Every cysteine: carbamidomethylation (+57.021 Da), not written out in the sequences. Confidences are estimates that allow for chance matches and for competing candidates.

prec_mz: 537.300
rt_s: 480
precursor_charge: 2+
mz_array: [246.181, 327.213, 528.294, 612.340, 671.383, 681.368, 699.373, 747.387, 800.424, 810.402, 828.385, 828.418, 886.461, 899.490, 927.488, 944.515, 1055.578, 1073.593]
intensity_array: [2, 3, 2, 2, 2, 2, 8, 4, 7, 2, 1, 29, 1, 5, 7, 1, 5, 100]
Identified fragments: 246.181 (y2), 327.213 (b3), 528.294 (parent-H2O^2+), 612.340 (b6), 671.383 (a7), 681.368 (b7-H2O), 699.373 (b7), 747.387 (y7), 800.424 (a8), 810.402 (b8-H2O), 828.418 (b8), 886.461 (y8-NH3), 899.490 (a9), 927.488 (b9), 1073.593 (parent)
Best candidate: GIRPSTSEVK
Match probability: 0.99
Also possible: none in contention
PTMs: none | Calculated monoisotopic mass: 1072.5877 Da | Bonds covered: 5 of 9 | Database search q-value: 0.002 | Protein: Class II aldolase/adducin family protein (Amuc_1829, B2UN36) | Protein's organism: Akkermansia muciniphila | Measured neutral mass: 1072.585 Da | Peptide ends: one end was not made by the enzyme

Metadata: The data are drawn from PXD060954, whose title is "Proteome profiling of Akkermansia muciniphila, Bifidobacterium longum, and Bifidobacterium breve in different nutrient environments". The sample was prepared from Akkermansia muciniphila ATCC BAA-835. Sample conditions: strain: ATCC BAA-835; treatment: monoculture; medium: BHI base medium; material: cell pellet; time: 24 h. Digestion protease: trypsin. Measured on timsTOF Pro.